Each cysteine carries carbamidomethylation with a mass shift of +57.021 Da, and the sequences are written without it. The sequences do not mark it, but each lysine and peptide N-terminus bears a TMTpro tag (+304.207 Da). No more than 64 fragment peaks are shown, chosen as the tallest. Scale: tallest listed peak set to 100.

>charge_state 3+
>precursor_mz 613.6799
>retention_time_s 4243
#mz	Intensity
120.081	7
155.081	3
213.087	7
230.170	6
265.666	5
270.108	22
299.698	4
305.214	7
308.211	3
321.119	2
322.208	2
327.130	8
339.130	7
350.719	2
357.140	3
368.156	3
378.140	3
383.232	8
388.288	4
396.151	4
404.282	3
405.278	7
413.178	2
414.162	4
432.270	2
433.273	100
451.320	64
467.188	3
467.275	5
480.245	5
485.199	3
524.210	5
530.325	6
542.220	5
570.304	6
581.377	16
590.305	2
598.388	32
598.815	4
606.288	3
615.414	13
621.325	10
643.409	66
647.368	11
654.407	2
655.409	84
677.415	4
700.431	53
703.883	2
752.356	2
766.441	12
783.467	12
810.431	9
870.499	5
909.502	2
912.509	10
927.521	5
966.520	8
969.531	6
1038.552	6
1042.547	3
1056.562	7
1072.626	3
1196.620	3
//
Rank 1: QPLGPDGSQGFK
How sure: high, 99%
Formula: C70[13C]14H133N17[15N]4O24; Calculated mass: 1838.0183 Da; Error: -0.3 ppm; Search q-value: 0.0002; Protein: SUZ RNA-binding domain-containing (SZRD1, Q7Z422); Residues: 138-149; Neutral mass: 1838.018 Da
Ion assignments: 451.320 y1 | 598.388 y2 | 299.698 y2 2+ | 655.409 y3 | 783.467 y4 | 870.499 y5 | 927.521 y6 | 1042.547 y7 | 570.304 y8 2+ | 1196.620 y9 | 598.815 y9 2+ | 703.883 y11 2+ | 433.273 b1 | 530.325 b2 | 643.409 b3 | 700.431 b4 | 912.509 b6 | 969.531 b7 | 1056.562 b8 | 766.441 y4-NH3 | 590.305 y9-NH3 2+ | 1038.552 b8-H2O | 405.278 a1 | 615.414 a3 | 155.081 internal GP | 213.087 internal PD | 270.108 internal GPD | 327.130 internal GPDG | 357.140 internal PDGS | 480.245 internal PLGPD | 485.199 internal PDGSQ | 542.220 internal PDGSQG | 120.081 imm(F) | 305.214 cleaved tag

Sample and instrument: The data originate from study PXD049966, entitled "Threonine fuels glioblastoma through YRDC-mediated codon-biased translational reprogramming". This one is from Homo sapiens. Conditions of this sample: strain: GSC456; material: glioblastoma stem cells; health: glioblastoma; fraction: 04. Enzyme: trypsin. Tandem mass spectra were obtained on Orbitrap Fusion Lumos by means of HCD fragmentation.